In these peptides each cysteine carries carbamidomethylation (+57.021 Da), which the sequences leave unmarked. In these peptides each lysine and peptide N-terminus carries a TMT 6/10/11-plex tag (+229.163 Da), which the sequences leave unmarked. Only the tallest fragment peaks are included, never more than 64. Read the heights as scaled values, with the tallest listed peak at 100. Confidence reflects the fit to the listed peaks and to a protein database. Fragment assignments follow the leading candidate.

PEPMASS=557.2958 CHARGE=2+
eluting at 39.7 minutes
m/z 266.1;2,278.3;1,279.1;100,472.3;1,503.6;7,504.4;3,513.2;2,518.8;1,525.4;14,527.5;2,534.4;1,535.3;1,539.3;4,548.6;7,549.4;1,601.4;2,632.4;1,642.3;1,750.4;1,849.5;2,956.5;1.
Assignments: none made
Proposed peptide: LEESHNR [90%]
PTMs: only the fixed ones; Elemental formula: C43[13C]4H77N14[15N]O16; Precursor mass error: -0.6 ppm; Intensity explained: 0%; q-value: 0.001; Protein: Cell cycle and apoptosis regulator protein 2 (CCAR2, Q8N163); Residues: 840-846

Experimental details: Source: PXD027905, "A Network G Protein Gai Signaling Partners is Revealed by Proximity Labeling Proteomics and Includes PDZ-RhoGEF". The specimen is from Homo sapiens. Protease for the digest: trypsin. The instrument in this experiment was Orbitrap Fusion; ions were fragmented by CID. Low-resolution MS/MS; allow 0.5 m/z on fragment masses.